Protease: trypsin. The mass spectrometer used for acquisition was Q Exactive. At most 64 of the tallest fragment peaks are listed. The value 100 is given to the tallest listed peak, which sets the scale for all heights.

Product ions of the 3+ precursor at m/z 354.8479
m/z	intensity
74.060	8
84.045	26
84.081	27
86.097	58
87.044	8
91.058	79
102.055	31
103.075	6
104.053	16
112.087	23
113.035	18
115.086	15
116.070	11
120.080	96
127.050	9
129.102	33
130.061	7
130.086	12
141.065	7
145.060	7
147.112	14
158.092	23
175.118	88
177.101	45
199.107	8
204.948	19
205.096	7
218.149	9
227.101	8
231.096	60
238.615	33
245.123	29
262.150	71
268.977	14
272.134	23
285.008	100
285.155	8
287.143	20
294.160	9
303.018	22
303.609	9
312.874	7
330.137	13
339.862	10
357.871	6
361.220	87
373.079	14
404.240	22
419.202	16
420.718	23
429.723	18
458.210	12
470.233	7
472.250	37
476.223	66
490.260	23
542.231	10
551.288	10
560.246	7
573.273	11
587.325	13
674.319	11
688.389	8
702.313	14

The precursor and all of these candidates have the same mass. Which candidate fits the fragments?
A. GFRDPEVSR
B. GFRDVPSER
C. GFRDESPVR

A fits best. Matched b and y ions by option: 12 for A, 7 for B and 7 for C.

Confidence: 99%
Assignments: [(84.045, "imm(E-H2O)"), (102.055, "imm(E)"), (112.087, "imm(R-NH3)"), (120.080, "imm(F)"), (158.092, "y1-NH3+"), (175.118, "y1+"), (177.101, "a2+"), (199.107, "internal PE-CO"), (205.096, "b2+"), (227.101, "internal PE"), (238.615, "b4++"), (245.123, "y2-NH3+"), (262.150, "y2+"), (272.134, "internal RD"), (285.155, "y5-H2O++"), (287.143, "b5++"), (294.160, "y5++"), (361.220, "y3+"), (419.202, "internal FRD"), (420.718, "y7-H2O++"), (429.723, "y7++"), (458.210, "b4-H2O+"), (472.250, "y4-H2O+"), (476.223, "b4+"), (490.260, "y4+"), (573.273, "b5+"), (674.319, "a6+"), (702.313, "b6+")]